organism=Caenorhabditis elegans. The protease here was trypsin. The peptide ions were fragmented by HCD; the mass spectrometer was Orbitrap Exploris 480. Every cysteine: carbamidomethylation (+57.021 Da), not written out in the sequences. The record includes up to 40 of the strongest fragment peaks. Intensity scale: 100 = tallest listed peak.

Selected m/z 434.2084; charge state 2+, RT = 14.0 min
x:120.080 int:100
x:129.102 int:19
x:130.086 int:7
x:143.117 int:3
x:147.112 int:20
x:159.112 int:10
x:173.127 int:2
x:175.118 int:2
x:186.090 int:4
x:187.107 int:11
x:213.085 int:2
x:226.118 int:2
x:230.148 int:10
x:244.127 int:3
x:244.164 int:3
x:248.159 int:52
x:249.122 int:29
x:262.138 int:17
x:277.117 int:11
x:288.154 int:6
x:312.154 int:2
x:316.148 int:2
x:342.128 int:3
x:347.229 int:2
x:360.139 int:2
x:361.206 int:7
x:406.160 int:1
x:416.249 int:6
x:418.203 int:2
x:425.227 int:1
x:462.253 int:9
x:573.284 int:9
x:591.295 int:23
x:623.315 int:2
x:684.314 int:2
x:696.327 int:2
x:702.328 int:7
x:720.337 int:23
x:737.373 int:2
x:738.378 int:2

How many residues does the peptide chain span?
A total of 7 residues.

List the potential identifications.
FEETVDK, 99%

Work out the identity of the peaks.
147.112 y1, 262.138 y2, 361.206 y3, 462.253 y4, 591.295 y5, 720.337 y6, 277.117 b2, 406.160 b3, 129.102 y1-H2O, 130.086 y1-NH3, 244.127 y2-H2O, 573.284 y5-H2O, 702.328 y6-H2O, 249.122 a2, 316.148 int(TVD), 342.128 int(EET-H2O), 360.139 int(EET), 120.080 imm F

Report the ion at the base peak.
m/z 120.080 is imm F: the immonium ion of phenylalanine.

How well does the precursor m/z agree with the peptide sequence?
Taking 434.2084 as the calculated m/z, the error equals +0.1 ppm.

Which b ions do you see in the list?
b2 and b3.